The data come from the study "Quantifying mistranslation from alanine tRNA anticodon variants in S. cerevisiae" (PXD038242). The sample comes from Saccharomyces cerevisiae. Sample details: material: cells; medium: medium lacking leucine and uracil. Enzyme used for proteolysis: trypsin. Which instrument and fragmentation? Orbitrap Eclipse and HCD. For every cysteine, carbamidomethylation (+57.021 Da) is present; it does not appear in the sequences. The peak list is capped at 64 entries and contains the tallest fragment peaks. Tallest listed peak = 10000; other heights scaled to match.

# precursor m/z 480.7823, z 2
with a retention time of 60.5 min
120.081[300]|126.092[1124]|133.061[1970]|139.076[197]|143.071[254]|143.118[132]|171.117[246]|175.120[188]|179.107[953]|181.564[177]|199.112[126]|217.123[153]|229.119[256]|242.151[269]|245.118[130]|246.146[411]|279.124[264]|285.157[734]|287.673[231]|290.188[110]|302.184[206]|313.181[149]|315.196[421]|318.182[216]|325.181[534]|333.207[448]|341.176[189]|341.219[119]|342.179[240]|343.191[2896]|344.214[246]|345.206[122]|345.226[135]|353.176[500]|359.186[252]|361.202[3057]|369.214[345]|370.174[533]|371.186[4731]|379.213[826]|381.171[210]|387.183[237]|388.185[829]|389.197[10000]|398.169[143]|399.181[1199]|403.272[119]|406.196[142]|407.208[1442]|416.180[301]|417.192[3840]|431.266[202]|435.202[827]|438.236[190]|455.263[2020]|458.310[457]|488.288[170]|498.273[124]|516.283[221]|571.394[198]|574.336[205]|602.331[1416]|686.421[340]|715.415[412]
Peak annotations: y1 +N at 133.061, y2 +L at 246.146, b2 +NK(+42.01) at 285.157, b3 +K(+42.01) at 455.263, b4 +F at 602.331, b5 +I at 715.415, y2-NH3 at 229.119, y3-H2O at 341.219, y4-H2O at 488.288, b3-NH3 at 438.236, a4 at 574.336, imm(F) at 120.081, imm(K(ac)-NH3) at 126.092, imm(K(ac)) at 143.118
First choice: NK(+42.01)K(+42.01)FILN
Conf.: 0.85
Other possibilities: another sequence or form - 0.15
Modifications: acetylation on K2 and acetylation on K3 | Monoisotopic mass: 959.5440 Da | Precursor error: +6.3 ppm | Cleavages seen: 5 of 6 | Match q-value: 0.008 | Taxon: Saccharomyces cerevisiae | Measured neutral mass: 959.550 Da | Residues the ladder does not order: N1-K2